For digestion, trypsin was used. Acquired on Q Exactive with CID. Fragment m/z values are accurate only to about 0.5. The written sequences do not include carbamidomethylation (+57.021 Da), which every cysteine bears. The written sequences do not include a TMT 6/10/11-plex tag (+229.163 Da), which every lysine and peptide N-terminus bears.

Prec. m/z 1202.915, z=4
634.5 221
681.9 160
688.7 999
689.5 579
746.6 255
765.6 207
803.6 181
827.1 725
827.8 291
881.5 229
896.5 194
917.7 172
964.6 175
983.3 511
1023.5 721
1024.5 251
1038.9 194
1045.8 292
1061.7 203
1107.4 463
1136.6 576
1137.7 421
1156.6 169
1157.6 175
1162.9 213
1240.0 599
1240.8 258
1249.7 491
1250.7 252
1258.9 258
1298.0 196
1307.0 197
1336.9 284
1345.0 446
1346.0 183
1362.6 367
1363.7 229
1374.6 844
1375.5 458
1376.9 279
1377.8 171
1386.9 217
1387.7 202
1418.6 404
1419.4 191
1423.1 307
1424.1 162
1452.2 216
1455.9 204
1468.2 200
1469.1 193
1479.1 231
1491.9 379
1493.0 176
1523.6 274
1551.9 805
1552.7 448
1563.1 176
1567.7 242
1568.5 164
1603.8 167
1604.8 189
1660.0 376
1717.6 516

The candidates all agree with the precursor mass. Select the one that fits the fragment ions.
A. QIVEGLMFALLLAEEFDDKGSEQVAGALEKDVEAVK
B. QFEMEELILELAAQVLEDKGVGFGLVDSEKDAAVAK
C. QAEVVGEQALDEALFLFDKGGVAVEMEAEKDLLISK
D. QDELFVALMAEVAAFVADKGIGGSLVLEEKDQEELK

The answer is QFEMEELILELAAQVLEDKGVGFGLVDSEKDAAVAK, option B. Tally of matched b and y ions: 6 for A, 23 for B, 6 for C and 4 for D.

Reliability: 0.99
What each peak is: 634.5 b3 | 746.6 y10^2+ or b10^2+ | 765.6 b4 | 803.6 y6 | 827.1 y18^3+ | 983.3 y15^2+ | 1023.5 b6 | 1024.5 b6 isotope | 1136.6 b7 | 1137.7 b7 isotope | 1240.0 y18^2+ | 1249.7 b8 | 1250.7 b8 isotope | 1345.0 b19^2+ | 1362.6 b9 | 1363.7 b9 isotope | 1374.6 b31^3+ | 1376.9 y9 | 1377.8 y9 isotope | 1418.6 y21^2+ | 1423.1 b21^2+ | 1468.2 y22^2+ | 1491.9 y10 | 1493.0 y10 isotope | 1567.7 y24^2+ | 1604.8 b11